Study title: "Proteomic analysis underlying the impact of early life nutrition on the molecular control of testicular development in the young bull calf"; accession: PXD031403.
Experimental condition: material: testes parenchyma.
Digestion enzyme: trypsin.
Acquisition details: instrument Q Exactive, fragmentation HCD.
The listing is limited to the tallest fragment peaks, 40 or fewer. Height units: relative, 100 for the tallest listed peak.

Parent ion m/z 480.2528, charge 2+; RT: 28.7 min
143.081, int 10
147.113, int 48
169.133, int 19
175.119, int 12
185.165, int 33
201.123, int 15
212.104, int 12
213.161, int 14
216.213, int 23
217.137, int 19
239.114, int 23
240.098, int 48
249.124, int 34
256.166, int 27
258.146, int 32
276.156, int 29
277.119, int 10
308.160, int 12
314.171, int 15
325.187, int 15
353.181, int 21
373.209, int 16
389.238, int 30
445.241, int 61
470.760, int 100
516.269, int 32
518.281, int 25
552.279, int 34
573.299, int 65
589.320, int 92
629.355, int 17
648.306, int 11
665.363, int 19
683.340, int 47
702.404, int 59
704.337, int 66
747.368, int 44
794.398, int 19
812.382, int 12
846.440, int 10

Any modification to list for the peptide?
No modification to report.

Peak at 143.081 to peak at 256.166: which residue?
Difference 113.085, in line with leucine or isoleucine (L/I) (residue mass 113.084).

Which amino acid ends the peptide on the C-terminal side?
The residue is lysine (K).

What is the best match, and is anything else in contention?
- AAIMGAPGSGK (prob. 0.99)

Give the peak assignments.
y8 = 704.337; y7 = 573.299; y5 = 445.241; y1 = 147.113; b3 = 256.166; b2 = 143.081
Probable second peptide in the scan: LVVM(ox)QPEK/2 at m/z 480.27, with b2 = 213.161; y2 = 276.156; y3 = 373.209; y5 = 648.306; y6 = 747.368; y7 = 846.440